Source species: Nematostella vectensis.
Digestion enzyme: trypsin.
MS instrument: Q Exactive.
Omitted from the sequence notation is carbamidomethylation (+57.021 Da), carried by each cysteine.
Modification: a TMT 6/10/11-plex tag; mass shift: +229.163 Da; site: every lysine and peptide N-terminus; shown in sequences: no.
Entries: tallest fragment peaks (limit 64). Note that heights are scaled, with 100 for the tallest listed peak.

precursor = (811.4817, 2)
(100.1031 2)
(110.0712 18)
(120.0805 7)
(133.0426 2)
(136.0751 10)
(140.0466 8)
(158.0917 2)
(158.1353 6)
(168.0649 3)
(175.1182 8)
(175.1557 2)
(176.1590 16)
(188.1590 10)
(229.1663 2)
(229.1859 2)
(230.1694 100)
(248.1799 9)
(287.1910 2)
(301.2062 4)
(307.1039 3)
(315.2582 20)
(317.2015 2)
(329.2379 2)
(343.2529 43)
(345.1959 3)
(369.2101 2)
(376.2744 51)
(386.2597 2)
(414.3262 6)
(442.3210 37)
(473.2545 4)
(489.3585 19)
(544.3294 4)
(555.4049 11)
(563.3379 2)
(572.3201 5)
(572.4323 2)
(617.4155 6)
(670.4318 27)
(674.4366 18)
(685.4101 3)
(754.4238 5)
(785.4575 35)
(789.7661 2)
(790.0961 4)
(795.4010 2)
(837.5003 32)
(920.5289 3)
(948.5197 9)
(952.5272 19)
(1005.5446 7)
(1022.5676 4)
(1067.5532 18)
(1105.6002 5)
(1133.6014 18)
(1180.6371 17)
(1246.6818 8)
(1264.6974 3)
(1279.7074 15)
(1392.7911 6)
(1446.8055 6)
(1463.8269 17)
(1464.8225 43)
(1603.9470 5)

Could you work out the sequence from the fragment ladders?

The precursor at m/z 811.4817 with charge 2+ has a neutral mass of 1620.949 Da.

The y ions, taken from the C-terminus, build up from water plus a proton (19.018):
y1 376.2744: +357.2566 = K(+229.16)
y2 489.3585: +113.0841 = L/I
y3 617.4155: +128.0570 = Q
y4 674.4366: +57.0211 = G
y5 837.5003: +163.0637 = Y
y6 952.5272: +115.0269 = D
y7 1067.5532: +115.0260 = D
y8 1180.6371: +113.0839 = L/I
y9 1279.7074: +99.0703 = V
How far from the last y ion to MH+? 342.25 = L/I with the terminal +229.16

b ions, from the N-terminus, starting at a proton (1.007):
b1 343.2529: +342.2456 = L/I with the terminal +229.16
b2 442.3210: +99.0681 = V
b3 555.4049: +113.0839 = L/I
b4 670.4318: +115.0269 = D
b5 785.4575: +115.0257 = D
b6 948.5197: +163.0622 = Y
b7 1005.5446: +57.0249 = G
b8 1133.6014: +128.0568 = Q
b9 1246.6818: +113.0804 = L/I
MH+ - H2O - last b ion: 357.26 = K(+229.16)

LVLDDYGQIK matches; calculated mass 1620.949 Da. These steps cannot tell L from I.

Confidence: confident
Explained peaks:
230.1694: whole tag
376.2744: y1
343.2529: b1
442.3210: b2
785.4575: b5
837.5003: y5
670.4318: b4
315.2582: a1
489.3585: y2
952.5272: y6
1133.6014: b8
1067.5532: y7
674.4366: y4
1180.6371: y8
1279.7074: y9
555.4049: b3
136.0751: Imm-Y
948.5197: b6
1246.6818: b9
1005.5446: b7
617.4155: y3
414.3262: a2
1105.6002: a8
920.5289: a6